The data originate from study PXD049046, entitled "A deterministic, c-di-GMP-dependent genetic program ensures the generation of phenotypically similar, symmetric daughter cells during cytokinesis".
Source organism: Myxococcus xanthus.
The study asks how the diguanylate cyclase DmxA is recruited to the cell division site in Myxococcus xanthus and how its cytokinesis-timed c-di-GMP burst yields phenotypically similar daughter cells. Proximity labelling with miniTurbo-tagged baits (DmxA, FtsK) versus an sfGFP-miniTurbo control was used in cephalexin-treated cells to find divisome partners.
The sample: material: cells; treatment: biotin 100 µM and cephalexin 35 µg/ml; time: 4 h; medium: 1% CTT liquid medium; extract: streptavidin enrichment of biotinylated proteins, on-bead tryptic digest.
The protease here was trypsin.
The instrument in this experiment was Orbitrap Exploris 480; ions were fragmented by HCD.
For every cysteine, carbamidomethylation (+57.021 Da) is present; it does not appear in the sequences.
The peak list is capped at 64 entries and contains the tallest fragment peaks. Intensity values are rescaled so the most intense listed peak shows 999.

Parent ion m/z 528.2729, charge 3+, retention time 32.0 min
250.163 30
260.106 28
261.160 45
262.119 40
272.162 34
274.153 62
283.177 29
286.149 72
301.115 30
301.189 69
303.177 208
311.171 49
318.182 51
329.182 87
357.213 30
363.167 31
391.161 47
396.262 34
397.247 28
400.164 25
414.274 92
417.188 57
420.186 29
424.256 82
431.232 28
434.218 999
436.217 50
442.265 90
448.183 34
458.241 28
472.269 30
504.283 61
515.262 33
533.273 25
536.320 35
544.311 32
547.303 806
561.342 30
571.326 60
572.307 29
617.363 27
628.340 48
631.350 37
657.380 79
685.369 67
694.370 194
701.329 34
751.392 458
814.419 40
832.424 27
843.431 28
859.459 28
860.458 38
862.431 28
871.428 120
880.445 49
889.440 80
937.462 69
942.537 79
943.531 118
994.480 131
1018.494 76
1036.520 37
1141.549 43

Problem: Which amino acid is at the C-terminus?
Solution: R, arginine.

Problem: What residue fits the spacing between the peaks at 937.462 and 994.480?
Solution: The observed gap, 57.018, agrees with the residue mass of glycine (G), 57.021.

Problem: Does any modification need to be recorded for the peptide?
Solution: Nope.

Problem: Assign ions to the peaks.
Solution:
* 260.106 = internal MQ
* 261.160 = internal LF
* 262.119 = internal FGG
* 272.162 = b3
* 274.153 = y4^2
* 286.149 = y2-17
* 301.115 = internal GGEG
* 301.189 = a4
* 303.177 = y2
* 311.171 = b4-18
* 318.182 = internal GLF
* 329.182 = b4
* 391.161 = internal FGGE
* 414.274 = a5
* 417.188 = y3-17
* 424.256 = b5-18
* 434.218 = y3
* 442.265 = b5
* 547.303 = y4
* 571.326 = b6-18
* 628.340 = b7-18
* 685.369 = b8-18
* 694.370 = y5
* 751.392 = y6
* 814.419 = b9-18
* 832.424 = b9
* 862.431 = y7-18
* 871.428 = b10-18
* 880.445 = y7
* 889.440 = b10
* 937.462 = y8
* 994.480 = y9
* 1018.494 = b11-18
* 1036.520 = b11
* 1141.549 = y10

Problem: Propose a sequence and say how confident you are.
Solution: LGTGLFGGEGFIMQR
Confidence in the match: 99%

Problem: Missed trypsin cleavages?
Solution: Count: 0.